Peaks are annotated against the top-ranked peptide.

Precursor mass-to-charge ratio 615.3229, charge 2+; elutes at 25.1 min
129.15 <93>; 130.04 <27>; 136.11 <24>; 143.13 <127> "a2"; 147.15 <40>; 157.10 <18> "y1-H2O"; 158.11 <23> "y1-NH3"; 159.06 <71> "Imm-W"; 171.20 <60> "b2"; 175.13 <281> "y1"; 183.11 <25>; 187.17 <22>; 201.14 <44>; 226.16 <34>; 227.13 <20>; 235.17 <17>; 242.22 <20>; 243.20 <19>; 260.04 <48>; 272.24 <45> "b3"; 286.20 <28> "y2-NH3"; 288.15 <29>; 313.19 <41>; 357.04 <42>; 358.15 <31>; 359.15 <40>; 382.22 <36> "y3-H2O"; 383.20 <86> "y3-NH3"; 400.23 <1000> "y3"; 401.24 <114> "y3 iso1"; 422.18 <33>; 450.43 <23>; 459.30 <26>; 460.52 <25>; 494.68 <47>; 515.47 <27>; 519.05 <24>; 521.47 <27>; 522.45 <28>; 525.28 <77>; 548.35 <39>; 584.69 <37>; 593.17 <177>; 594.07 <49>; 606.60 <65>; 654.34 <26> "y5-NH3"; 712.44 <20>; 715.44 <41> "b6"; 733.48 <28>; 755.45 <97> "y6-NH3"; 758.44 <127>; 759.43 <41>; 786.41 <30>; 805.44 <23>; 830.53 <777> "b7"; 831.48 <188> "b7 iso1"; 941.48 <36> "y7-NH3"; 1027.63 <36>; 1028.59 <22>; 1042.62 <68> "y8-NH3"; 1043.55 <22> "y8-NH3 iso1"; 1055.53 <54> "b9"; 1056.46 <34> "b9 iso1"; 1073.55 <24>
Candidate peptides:
1. AVTWTRDPQR, probability 99%
Mods: none
Formula: C53H84N18O16
Precursor error: -0.0 ppm
Matched intensity: 66%
Bonds covered: 5 of 9
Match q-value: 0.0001
Organism: Mycolicibacterium smegmatis
Order taken from the database: A1-V2, W4-R6, P8-Q9

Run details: The analysed material came from Mycolicibacterium smegmatis. Experimental condition: material: whole cells; medium: Middlebrook 7H9; time: mid-exponential phase (OD600 0.8); genotype: wild type. The protease here was trypsin. Acquisition instrument: Orbitrap Fusion. Fragments were measured at unit resolution, so match them within 0.5 m/z.